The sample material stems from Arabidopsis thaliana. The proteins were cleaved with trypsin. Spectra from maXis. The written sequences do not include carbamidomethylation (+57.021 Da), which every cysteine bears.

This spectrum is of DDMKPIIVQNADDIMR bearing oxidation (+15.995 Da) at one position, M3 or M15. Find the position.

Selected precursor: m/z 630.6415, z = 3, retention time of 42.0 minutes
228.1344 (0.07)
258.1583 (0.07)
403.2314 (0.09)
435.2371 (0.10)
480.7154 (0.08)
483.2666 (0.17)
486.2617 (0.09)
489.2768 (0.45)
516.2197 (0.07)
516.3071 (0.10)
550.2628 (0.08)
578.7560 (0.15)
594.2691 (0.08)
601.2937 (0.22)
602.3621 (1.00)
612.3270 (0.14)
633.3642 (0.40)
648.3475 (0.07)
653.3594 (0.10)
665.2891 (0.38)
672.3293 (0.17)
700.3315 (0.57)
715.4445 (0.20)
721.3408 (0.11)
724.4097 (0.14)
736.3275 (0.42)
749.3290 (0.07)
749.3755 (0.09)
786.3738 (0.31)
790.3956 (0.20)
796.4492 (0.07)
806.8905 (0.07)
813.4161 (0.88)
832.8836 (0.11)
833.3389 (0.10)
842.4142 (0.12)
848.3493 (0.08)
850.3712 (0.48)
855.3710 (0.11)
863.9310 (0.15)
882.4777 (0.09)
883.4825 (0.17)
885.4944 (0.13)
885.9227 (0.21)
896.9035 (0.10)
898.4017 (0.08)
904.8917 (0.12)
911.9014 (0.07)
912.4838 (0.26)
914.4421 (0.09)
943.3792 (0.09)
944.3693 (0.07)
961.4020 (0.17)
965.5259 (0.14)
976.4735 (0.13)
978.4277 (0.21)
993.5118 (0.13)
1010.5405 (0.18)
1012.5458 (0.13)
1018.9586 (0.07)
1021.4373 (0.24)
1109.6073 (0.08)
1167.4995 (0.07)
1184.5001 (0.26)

Agreement with b6 at 700.3315, b7 at 813.4161 and y7 at 850.3712 is found for M15 but not for M3. The modified residue is M15: DDMKPIIVQNADDIM(ox)R.

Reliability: near certain
Peak assignments:
- 813.4161: b7
- 700.3315: b6
- 850.3712: y7
- 736.3275: y6
- 665.2891: y5
- 786.3738: y7-CH4SO
- 912.4838: b8
- 601.2937: y5-CH4SO
- 978.4277: y8
- 961.4020: y8-NH3
- 672.3293: y6-CH4SO
- 435.2371: y3
- 833.3389: y7-NH3
- 550.2628: y4
- 480.7154: y8-H2O 2+